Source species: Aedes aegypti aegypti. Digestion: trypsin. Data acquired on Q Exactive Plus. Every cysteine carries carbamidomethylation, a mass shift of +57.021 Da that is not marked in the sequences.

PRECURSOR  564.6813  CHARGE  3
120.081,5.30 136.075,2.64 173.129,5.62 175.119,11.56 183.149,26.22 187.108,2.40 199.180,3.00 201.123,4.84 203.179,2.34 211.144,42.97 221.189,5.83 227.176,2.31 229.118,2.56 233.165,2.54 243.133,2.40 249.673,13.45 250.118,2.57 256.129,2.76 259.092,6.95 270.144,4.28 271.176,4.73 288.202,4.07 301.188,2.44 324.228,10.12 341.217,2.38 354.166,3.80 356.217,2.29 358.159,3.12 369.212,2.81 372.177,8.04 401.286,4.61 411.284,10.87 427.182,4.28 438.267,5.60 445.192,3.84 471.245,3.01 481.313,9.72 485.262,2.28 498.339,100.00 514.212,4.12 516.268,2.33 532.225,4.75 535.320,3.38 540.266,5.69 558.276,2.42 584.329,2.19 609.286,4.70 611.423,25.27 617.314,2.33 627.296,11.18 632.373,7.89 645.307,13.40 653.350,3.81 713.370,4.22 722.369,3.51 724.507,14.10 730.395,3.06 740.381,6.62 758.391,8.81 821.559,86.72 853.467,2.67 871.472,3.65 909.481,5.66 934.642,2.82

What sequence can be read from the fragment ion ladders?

Since the precursor at m/z 564.6813 has charge 3+, its neutral mass is 1691.022 Da.

Stepping through the y ions from the C-terminus, beginning from water plus a proton (19.018):
y1 175.119: +156.101 = R
y2 288.202: +113.083 = L/I
y3 401.286: +113.084 = L/I
y4 498.339: +97.053 = P
y5 611.423: +113.084 = L/I
y6 724.507: +113.084 = L/I
y7 821.559: +97.052 = P
y8 934.642: +113.083 = L/I
Delta mass, final y ion to intact peptide (MH+): 757.39 = a gap (residues unknown)

b ions in order from the N-terminus, measured from a proton (1.007):
b2 201.123: +200.116 = possibly L/I + S, or T + V
b(n) 516.268: +315.145 = a gap (residues unknown)
b(n) 645.307: +129.039 = E
b(n) 758.391: +113.084 = L/I
b(n) 871.472: +113.081 = L/I

Partial sequence: {200.116}{315.145}ELLPLLPLLR. Mass does not tell L from I, so L stands for either.

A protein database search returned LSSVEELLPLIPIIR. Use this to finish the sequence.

- LS: calculated 200.116, observed 200.116
- SVE: calculated 315.143, observed 315.145
Total: 1691.023 Da calculated, 1691.022 Da from the precursor.

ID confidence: high
Fragment assignments: 173.129 a2, 175.119 y1, 183.149 internal LP-28, 187.108 internal SV, 199.180 internal LL-28, 201.123 b2, 211.144 internal LP, 227.176 internal LL, 229.118 internal VE, 243.133 internal EL, 249.673 y4(2+), 259.092 internal EE, 270.144 b3-18, 271.176 y2-17, 288.202 y2, 324.228 internal LLP, 354.166 internal EEL-18, 356.217 internal ELL, 358.159 internal VEE, 369.212 b4-18, 372.177 internal EEL, 401.286 y3, 411.284 y7(2+), 445.192 internal SVEE, 471.245 internal VEEL, 481.313 y4-17, 485.262 internal EELL, 498.339 y4, 516.268 b5, 611.423 y5, 617.314 a6, 627.296 b6-18, 645.307 b6, 724.507 y6, 730.395 a7, 740.381 b7-18, 758.391 b7, 821.559 y7, 853.467 b8-18, 871.472 b8, 934.642 y8